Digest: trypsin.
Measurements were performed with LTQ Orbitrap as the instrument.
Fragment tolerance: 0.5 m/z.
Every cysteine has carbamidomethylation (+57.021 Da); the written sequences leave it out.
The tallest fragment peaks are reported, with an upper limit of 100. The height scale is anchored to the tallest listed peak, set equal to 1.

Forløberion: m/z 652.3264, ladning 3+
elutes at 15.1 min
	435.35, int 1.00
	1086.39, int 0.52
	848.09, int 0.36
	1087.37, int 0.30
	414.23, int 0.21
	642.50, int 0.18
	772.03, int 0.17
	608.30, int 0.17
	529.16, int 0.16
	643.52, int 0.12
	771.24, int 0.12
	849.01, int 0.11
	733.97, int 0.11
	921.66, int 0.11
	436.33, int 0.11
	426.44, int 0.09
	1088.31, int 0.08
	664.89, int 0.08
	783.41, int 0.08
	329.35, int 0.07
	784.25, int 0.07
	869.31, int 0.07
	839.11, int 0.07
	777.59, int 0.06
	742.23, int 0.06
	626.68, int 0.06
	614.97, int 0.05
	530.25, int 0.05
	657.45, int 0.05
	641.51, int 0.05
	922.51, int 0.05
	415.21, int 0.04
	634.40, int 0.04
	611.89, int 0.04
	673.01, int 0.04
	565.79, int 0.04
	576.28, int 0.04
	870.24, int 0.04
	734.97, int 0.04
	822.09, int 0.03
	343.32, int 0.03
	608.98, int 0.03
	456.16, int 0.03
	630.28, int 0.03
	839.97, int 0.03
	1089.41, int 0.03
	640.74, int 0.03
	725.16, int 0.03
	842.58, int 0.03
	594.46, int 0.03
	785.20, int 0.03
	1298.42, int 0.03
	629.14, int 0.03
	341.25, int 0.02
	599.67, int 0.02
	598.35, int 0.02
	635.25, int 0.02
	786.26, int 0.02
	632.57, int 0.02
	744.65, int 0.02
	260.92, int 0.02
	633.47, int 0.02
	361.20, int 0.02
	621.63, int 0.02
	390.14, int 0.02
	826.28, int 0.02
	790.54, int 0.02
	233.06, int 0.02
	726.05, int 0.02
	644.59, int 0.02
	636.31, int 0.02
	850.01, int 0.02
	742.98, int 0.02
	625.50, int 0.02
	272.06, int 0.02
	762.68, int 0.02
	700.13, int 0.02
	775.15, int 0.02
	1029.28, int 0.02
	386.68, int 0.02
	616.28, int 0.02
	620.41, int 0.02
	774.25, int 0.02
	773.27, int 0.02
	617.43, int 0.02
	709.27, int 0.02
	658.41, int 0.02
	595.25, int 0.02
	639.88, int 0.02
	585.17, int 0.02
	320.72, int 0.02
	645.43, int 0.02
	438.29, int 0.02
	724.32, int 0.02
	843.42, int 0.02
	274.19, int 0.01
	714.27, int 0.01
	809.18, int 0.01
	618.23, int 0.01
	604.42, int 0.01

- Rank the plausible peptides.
  IFEVYRYDPDKDAAPR (prob. 99%)

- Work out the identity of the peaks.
  233.06: a2, 390.14: b3, 414.23: y4, 415.21: y4 iso1, 426.44: y8-H2O(2+) or y8-NH3(2+), 435.35: y8(2+), 529.16: y5, 530.25: y5 iso1, 733.97: y12(2+), 771.24: b12(2+), 783.41: y13(2+), 848.09: y14(2+), 869.31: y8, 870.24: y8 iso1, 921.66: y15(2+), 1086.39: b8, 1087.37: b8 iso1, 1298.42: b10

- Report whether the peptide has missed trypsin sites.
  2, after R6 and K11.

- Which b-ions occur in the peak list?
  b3, b8, b10 and b12.

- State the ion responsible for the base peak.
  At m/z 435.35 the ion is y8(2+), which denotes the last 8 residues (PDKDAAPR), charge 2+.

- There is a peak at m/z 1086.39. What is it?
  Assignment for m/z 1086.39: b8, i.e. the first 8 residues (IFEVYRYD), charge 1+.